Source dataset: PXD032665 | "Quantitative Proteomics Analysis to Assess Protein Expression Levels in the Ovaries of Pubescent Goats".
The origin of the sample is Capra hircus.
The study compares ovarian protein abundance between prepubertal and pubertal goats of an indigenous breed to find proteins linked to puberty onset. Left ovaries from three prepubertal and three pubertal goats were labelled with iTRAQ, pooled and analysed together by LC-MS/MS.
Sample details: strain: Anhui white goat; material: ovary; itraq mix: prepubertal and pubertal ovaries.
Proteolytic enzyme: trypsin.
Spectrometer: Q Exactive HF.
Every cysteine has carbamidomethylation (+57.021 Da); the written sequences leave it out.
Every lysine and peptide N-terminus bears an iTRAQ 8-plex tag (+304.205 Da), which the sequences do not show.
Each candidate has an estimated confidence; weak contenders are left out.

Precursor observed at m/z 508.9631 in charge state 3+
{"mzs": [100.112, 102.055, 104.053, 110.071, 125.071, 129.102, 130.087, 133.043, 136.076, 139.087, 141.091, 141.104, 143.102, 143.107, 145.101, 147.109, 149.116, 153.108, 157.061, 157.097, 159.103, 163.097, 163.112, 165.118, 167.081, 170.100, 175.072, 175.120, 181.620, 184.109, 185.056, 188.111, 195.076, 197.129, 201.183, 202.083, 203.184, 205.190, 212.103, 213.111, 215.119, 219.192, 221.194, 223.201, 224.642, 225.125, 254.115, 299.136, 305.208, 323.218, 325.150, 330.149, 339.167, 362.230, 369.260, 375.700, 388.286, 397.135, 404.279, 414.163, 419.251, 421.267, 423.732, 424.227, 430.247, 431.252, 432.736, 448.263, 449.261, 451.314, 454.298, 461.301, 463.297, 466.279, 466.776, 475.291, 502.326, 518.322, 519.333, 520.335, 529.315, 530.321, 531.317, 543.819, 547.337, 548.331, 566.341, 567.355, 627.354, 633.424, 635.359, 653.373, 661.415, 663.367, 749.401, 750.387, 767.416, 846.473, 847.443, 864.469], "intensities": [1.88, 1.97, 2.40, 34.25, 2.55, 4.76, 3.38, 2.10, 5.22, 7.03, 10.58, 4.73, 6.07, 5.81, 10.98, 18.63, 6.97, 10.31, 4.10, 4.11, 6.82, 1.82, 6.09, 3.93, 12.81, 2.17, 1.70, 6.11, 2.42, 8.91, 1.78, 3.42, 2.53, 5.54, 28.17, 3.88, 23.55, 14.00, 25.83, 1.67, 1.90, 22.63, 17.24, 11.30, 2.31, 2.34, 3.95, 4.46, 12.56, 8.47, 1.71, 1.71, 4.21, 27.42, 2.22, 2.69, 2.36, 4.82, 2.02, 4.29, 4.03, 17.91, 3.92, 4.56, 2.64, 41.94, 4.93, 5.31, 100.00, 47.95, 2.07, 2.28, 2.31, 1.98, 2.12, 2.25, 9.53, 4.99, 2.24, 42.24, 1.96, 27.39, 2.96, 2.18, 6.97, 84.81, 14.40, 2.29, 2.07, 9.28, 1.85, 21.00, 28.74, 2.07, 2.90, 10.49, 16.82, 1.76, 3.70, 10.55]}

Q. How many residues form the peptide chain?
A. A total of 9 residues.

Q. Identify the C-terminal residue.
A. Lysine, K.

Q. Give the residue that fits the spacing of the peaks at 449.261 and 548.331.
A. The gap amounts to 99.070; the matching residue is valine (V) at residue mass 99.068.

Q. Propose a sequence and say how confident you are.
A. GSVLPNSDK
Certainty: 99%
Other candidates: -

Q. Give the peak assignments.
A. 184.109 -> PN-CO internal, 212.103 -> PN internal, 305.208 -> tag ion, 362.230 -> b1, 375.700 -> y4-NH3++, 421.267 -> a2, 423.732 -> y5-H2O++, 424.227 -> y5-NH3++, 431.252 -> b2-H2O, 432.736 -> y5++, 449.261 -> b2, 451.314 -> y1, 520.335 -> a3, 530.321 -> b3-H2O, 548.331 -> b3, 566.341 -> y2, 635.359 -> y3-H2O, 653.373 -> y3, 661.415 -> b4, 749.401 -> y4-H2O, 750.387 -> y4-NH3, 767.416 -> y4, 847.443 -> y5-NH3, 864.469 -> y5

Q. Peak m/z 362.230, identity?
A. m/z 362.230 is b1: the first residue (G), charge 1+.

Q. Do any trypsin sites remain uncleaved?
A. It has none.